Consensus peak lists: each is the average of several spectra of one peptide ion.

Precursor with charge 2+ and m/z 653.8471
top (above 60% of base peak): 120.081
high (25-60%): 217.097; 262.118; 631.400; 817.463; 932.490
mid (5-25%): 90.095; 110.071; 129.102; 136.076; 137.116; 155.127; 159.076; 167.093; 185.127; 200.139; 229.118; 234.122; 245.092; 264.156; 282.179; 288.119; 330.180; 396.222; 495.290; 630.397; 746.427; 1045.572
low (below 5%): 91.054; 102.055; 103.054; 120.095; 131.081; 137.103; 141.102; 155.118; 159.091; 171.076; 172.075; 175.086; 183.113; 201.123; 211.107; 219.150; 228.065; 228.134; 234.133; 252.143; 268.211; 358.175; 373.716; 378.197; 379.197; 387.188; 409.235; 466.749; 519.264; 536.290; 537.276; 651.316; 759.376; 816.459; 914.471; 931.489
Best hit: FNIDADK(+8)VNPR(+10), 99%
PTMs: a heavy SILAC label on K7 and a heavy SILAC label on R11; Calculated mass: 1305.6796 Da; Explained intensity: 64%; Bond coverage: 9 of 10; Source protein: Pyruvate dehydrogenase E1 component (aceE, P0AFG8); Order not shown by the fragments: F1-N2
Fragment assignments:
imm F: 120.081
y1: 185.127
internal NI-CO: 200.139
internal ID-CO: 201.123
internal NI: 228.134
internal ID: 229.118
a2: 234.122
b2-NH3: 245.092
internal DK(+8): 252.143
b2: 262.118
y2: 282.179
b3-NH3: 358.175
y6^2: 373.716
y3-NH3: 379.197
y3: 396.222
y7^2: 409.235
y8^2: 466.749
y4: 495.290
y5: 631.400
y6: 746.427
y7: 817.463
y8-H2O: 914.471
y8: 932.490
y9: 1045.572

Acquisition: Sample species: Escherichia coli. Precursors were fragmented using HCD.